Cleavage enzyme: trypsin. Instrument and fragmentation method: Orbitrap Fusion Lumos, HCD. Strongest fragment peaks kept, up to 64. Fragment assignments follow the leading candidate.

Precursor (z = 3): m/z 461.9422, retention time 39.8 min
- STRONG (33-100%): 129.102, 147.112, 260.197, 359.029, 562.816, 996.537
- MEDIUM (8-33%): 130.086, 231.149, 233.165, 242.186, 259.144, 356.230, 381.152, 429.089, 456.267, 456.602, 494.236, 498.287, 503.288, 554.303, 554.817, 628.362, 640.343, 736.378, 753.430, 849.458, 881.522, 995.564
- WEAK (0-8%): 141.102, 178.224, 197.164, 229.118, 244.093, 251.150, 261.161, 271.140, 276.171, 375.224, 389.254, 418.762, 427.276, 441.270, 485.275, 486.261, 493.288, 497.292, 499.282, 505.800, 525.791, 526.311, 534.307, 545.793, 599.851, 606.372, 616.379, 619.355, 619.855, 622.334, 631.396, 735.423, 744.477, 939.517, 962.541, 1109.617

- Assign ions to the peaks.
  [(147.112, "y1"), (260.197, "y2"), (375.224, "y3"), (503.288, "y4"), (640.343, "y5"), (753.430, "y6"), (995.564, "y7"), (498.287, "y7++"), (628.362, "y9++"), (276.171, "b2"), (389.254, "b3"), (631.396, "b4"), (744.477, "b5"), (881.522, "b6"), (441.270, "b6++"), (562.816, "b8++"), (619.355, "b9++"), (129.102, "y1-H2O"), (130.086, "y1-NH3"), (242.186, "y2-H2O"), (485.275, "y4-H2O"), (486.261, "y4-NH3"), (622.334, "y5-H2O"), (735.423, "y6-H2O"), (619.855, "y9-NH3++"), (259.144, "b2-NH3"), (554.303, "b8-NH3++"), (456.267, "p-NH3+++"), (229.118, "DL internal"), (233.165, "FI-CO internal"), (244.093, "QD internal"), (251.150, "LH internal"), (261.161, "FI internal"), (356.230, "IK[GG] internal"), (381.152, "HQD internal"), (493.288, "K[GG]LH internal"), (494.236, "LHQD internal"), (606.372, "IK[GG]LH internal"), (616.379, "FIK[GG]L internal"), (456.602, "p-NH3+++ 13C")]

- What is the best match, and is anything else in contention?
  KFIK[GG]LHQDLK (near certain, 99%)

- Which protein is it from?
  E3 ubiquitin-protein ligase RNF213 (RNF213, Q63HN8), residues 1285 to 1294.

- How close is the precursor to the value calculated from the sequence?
  The calculated m/z equals 461.9417; accordingly, the error equals +1.0 ppm.

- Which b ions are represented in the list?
  b2, b3, b4, b5, b6, b8 and b9.